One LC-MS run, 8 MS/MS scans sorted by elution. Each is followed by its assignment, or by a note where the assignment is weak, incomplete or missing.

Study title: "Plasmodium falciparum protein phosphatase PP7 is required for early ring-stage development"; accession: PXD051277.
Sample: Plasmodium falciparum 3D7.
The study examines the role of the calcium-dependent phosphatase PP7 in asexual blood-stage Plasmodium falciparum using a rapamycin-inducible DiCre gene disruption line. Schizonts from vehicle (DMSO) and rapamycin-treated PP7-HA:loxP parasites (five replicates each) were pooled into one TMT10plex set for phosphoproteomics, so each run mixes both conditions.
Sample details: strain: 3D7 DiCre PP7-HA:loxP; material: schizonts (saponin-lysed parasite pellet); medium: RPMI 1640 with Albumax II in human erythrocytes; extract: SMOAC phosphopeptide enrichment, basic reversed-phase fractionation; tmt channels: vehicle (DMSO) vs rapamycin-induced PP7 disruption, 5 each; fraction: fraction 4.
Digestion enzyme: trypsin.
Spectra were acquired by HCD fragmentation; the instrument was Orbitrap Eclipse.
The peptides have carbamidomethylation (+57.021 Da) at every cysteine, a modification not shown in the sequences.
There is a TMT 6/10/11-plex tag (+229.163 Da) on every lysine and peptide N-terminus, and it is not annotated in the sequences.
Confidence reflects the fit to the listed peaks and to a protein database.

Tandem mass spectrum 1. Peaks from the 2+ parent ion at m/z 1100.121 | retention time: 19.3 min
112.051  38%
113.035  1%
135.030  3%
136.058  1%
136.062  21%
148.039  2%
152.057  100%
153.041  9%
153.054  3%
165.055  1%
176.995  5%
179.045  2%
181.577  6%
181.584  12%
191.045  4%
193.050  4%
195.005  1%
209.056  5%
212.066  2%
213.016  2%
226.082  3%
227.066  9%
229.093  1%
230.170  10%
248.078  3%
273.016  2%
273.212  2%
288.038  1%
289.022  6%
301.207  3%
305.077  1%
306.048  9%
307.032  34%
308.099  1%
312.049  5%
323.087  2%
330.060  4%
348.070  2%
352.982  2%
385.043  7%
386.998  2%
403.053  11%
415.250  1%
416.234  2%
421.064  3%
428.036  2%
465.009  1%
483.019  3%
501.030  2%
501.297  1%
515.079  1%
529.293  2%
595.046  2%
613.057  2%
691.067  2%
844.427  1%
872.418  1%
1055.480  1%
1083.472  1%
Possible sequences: no confident match

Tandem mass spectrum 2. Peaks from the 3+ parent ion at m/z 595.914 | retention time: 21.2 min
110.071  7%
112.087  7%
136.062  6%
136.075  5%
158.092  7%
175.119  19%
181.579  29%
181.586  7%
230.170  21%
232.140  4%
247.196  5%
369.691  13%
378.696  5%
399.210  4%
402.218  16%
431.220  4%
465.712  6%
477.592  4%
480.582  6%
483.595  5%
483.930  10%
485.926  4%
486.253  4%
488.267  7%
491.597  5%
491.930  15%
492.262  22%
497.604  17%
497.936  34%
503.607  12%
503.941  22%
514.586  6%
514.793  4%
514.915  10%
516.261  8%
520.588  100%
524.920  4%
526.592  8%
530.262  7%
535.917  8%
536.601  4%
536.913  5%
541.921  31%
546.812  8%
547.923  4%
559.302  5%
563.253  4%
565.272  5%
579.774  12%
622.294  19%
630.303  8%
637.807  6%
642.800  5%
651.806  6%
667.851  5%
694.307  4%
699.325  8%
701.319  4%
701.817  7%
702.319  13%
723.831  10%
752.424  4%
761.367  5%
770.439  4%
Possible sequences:
1. GDNNS[Phospho]M[Oxidation]RGGYSM[Oxidation]R [25%]
2. GDNNSM[Oxidation]RGGYS[Phospho]M[Oxidation]R [20%]
3. GDNNSM[Oxidation]RGGY[Phospho]SM[Oxidation]R [20%]
4. something else [35%]
Localization is not certain.
Identified fragments, taking the likeliest candidate:
cleaved tag	230.170
y1	175.119
y6-64	622.294
b2	402.218
b4	630.303
b3	516.261
b5-98	699.325
y1-17	158.092
R-17 immonium	112.087
a3	488.267
y5-64	565.272
Y immonium	136.075
precursor-98^3	563.253

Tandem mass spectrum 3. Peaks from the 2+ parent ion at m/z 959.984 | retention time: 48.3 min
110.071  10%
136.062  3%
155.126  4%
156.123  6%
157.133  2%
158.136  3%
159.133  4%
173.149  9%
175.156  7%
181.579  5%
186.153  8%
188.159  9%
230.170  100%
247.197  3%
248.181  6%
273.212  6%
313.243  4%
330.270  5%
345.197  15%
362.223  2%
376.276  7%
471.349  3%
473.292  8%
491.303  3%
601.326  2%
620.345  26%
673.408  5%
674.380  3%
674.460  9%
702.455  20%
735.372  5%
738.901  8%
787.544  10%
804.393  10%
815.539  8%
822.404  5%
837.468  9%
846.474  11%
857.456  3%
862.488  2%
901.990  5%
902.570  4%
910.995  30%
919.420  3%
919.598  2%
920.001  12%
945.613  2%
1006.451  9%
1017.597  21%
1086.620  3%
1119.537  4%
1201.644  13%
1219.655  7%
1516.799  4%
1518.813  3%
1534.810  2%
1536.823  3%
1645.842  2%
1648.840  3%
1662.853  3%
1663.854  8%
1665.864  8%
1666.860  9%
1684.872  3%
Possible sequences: no reliable match

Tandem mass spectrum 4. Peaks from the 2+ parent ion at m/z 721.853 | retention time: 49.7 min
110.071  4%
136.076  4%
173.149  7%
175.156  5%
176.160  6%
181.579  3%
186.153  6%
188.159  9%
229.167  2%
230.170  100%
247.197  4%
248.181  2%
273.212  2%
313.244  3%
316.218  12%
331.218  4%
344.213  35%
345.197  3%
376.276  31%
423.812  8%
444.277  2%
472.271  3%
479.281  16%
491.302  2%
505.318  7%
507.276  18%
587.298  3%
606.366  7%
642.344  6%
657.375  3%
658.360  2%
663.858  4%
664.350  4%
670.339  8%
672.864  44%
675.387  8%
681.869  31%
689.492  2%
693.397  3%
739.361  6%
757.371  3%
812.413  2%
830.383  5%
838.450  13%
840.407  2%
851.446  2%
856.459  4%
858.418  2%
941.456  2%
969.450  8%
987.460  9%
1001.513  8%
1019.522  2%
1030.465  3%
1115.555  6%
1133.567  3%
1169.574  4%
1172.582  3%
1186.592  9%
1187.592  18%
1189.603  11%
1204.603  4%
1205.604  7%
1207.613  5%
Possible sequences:
1. NYYS[Phospho]TEK [90%]
2. NYYST[Phospho]EK [5%]
Localization is not certain.
Calculated mass: 1441.6896 Da | Explained intensity: 59% | Residues whose order the peaks leave open: none
Identified fragments, taking the likeliest candidate:
cleaved tag	230.170
precursor-98^2	672.864
b1	344.213
y1	376.276
b2	507.276
a2	479.281
y5-98	838.450
a1	316.218
b3	670.339
y6-98	1001.513
y4-98	675.387
b6-98	969.450
y3	606.366
y2	505.318
a3	642.344
b4-98	739.361
Y immonium	136.076
b5-98	840.407

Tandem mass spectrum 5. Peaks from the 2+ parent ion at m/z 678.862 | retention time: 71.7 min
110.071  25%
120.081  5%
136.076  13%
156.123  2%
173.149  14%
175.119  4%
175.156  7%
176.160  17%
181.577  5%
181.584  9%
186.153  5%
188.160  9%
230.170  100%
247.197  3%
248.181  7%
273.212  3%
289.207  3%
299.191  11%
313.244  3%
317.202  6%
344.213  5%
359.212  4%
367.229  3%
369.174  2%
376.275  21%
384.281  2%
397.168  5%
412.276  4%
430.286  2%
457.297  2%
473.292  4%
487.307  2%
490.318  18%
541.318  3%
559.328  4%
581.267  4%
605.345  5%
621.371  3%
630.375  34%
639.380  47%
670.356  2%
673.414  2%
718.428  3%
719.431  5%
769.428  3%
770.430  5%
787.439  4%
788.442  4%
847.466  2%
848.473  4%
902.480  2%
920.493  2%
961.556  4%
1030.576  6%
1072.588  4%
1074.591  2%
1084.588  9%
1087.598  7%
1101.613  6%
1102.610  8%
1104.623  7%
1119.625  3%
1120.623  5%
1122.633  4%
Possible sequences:
1. S[Phospho]LELDNK [90%]
Calculated mass: 1355.7103 Da | Explained intensity: 32% | Residues whose order the peaks leave open: none
Identified fragments:
cleaved tag	230.170
y1	376.275
y2	490.318
y3	605.345
b1	397.168
y2-17	473.292
b2-98	412.276
y4	718.428
b5-98	769.428
b3-98	541.318
y5	847.466
a1	369.174

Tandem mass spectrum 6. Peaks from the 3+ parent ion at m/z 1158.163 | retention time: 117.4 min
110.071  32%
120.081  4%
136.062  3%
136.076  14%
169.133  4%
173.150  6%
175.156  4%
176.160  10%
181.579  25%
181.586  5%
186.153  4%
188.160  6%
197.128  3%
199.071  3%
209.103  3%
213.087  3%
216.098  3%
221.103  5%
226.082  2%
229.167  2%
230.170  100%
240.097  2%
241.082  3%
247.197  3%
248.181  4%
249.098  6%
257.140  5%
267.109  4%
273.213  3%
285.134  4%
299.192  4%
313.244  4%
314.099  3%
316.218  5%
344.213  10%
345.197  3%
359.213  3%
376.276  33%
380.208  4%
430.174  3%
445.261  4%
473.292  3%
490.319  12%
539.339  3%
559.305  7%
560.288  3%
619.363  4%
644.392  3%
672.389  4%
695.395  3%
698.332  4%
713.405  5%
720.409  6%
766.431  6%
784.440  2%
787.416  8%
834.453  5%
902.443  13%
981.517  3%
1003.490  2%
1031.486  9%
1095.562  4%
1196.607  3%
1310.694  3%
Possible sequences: not identified

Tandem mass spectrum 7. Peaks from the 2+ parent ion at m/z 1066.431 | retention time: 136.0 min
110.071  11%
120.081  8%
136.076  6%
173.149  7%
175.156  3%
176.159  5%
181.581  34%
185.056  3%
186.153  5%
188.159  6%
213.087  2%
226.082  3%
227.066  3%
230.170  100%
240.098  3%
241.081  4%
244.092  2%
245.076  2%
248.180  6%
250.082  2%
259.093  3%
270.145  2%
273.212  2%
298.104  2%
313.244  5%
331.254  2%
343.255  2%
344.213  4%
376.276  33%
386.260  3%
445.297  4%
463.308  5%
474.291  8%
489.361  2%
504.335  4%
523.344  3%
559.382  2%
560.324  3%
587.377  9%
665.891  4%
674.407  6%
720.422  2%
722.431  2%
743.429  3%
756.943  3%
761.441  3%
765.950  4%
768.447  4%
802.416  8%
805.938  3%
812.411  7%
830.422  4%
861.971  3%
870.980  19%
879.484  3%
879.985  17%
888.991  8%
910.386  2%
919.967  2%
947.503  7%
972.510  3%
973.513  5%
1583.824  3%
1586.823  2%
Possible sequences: unassigned

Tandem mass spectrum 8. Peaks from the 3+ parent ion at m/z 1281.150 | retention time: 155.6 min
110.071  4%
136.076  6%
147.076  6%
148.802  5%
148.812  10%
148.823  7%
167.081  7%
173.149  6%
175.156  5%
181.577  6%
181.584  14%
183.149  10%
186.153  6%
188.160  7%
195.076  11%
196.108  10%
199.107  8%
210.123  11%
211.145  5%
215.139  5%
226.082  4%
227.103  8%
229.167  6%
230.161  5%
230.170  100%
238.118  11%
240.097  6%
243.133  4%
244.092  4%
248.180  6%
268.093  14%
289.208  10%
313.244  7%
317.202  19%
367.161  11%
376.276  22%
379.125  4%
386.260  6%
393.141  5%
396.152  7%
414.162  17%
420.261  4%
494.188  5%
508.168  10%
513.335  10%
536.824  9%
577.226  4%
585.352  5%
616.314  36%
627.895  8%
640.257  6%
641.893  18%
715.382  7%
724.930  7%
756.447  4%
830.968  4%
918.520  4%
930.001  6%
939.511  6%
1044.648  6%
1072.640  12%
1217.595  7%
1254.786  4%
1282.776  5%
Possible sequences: no peptide assigned